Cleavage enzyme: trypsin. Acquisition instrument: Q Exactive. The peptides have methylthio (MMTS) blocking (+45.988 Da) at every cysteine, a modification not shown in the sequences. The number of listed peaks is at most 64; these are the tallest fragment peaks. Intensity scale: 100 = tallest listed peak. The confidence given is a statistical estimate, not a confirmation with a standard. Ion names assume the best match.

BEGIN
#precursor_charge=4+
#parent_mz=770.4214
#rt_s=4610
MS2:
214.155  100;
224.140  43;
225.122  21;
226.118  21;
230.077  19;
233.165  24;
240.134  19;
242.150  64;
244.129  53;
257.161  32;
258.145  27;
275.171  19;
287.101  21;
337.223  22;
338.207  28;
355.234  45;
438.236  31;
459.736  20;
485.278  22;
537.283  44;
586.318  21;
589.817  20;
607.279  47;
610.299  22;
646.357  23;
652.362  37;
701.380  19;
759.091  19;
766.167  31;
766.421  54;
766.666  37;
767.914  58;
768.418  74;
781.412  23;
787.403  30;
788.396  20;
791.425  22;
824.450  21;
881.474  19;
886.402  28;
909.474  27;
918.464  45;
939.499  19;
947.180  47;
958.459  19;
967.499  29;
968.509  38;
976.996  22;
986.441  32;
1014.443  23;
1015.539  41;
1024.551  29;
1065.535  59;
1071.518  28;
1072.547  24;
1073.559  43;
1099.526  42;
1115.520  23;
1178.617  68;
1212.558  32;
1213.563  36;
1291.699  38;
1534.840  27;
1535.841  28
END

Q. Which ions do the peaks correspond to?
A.
214.155	a2
768.418	y13²⁺ iso1
1178.617	y9
242.150	b2
1065.535	y8
767.914	y13²⁺
766.421	precursor-NH3⁴⁺ iso1
244.129	int DK
918.464	y7
355.234	b3
224.140	b2-H2O
1015.539	b9-NH3
1291.699	y10
652.362	y5
766.666	precursor-NH3⁴⁺ iso2
257.161	y2-H2O
766.167	precursor-NH3⁴⁺
438.236	y3
787.403	b7-H2O
967.499	y17²⁺
1535.841	y13 iso1
338.207	b3-NH3
258.145	y2-NH3
1534.840	y13
646.357	y10²⁺
781.412	y6
485.278	b4-NH3
337.223	b3-H2O
225.122	b2-NH3
586.318	b5-NH3
824.450	y14²⁺
459.736	y7²⁺
589.817	y9²⁺
788.396	b7-NH3
881.474	y15²⁺
275.171	y2
230.077	int DN

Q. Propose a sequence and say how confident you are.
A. QLLFTSDKVIGDNISGVILFHETLYQK
Match probability: 99%
Runners-up: nothing close

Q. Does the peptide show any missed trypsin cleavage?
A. 1; cleavage was missed after K8.